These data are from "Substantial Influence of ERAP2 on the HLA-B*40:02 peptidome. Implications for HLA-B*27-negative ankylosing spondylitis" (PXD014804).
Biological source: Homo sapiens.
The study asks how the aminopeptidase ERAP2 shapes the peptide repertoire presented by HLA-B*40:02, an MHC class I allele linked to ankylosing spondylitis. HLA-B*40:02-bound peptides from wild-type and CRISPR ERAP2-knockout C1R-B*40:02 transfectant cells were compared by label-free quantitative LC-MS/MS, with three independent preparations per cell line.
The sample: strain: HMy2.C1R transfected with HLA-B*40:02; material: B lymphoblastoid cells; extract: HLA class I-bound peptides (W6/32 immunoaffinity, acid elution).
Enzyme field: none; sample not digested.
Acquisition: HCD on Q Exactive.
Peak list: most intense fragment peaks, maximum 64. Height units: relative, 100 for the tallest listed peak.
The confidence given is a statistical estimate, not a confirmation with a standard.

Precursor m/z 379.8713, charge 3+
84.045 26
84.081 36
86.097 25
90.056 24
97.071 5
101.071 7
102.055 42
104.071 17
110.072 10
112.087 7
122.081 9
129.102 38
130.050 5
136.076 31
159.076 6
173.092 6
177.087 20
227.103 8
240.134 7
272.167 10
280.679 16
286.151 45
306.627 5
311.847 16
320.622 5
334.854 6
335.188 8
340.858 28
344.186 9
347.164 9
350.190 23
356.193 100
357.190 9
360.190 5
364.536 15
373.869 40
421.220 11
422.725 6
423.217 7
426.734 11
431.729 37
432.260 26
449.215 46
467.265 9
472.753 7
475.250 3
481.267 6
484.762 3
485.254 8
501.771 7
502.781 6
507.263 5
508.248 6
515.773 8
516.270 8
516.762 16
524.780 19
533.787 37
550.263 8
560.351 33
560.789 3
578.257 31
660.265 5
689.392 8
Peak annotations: 90.056 is y1; 177.087 is y2; 432.260 is y4; 560.351 is y5; 280.679 is y5^2; 689.392 is y6; 426.734 is y7^2; 286.151 is b2; 449.215 is b3; 578.257 is b4; 431.729 is b6^2; 481.267 is b7^2; 524.780 is b8^2; 159.076 is y2-H2O; 272.167 is y5-NH3^2; 422.725 is b6-H2O^2; 423.217 is b6-NH3^2; 472.753 is b7-NH3^2; 515.773 is b8-H2O^2; 516.270 is b8-NH3^2; 421.220 is a3; 550.263 is a4; 373.869 is p-H2O^3; 84.045 is imm(E-H2O); 84.081 is imm(K-NH3); 102.055 is imm(E); 112.087 is imm(R-NH3); 136.076 is imm(Y)
Best hit: REYEKRVSA
P(correct): 99%
Modified residues: none
Calculated monoisotopic mass: 1136.5938 Da
Mass error: -1.5 ppm
Share of listed intensity explained: 54%
Neutral mass: 1136.592 Da